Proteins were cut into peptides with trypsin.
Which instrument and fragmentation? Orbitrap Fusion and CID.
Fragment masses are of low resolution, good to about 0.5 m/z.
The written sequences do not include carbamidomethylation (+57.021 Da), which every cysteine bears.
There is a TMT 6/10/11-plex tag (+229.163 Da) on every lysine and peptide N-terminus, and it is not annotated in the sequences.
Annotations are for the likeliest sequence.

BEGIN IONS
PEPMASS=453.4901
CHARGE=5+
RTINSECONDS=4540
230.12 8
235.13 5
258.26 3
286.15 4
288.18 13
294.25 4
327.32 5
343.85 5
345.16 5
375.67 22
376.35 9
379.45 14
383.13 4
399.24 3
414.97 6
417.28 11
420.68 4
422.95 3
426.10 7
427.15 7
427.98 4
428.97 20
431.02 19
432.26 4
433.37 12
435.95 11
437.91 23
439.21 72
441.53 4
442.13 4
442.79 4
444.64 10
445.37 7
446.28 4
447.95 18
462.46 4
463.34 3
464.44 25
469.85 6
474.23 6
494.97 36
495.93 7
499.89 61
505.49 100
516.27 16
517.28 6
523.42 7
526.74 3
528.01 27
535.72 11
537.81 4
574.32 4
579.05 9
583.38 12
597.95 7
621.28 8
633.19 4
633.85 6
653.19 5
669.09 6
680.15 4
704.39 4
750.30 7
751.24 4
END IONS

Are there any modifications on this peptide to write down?
No modification to report.

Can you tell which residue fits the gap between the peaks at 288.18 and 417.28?
The residue mass of glutamate (E) is 129.04, which matches the gap of 129.10.

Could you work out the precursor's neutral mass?
2262.414 Da, which is the difference m/z − 1.00728 multiplied by 5.

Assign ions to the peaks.
y2 = 288.18 | y3 = 417.28 | y4 = 516.27 | y6²⁺ = 375.67 | b3²⁺ = 379.45 | b4²⁺ = 428.97 | b5²⁺ = 464.44 | b6²⁺ = 499.89 | b7²⁺ = 535.72 | b8²⁺ = 579.05 | b9³⁺ = 505.49 | y4 13C = 517.28

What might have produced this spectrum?
KVAVAAASKPHVEIR
Probability correct: 0.99
Alternative assignments: none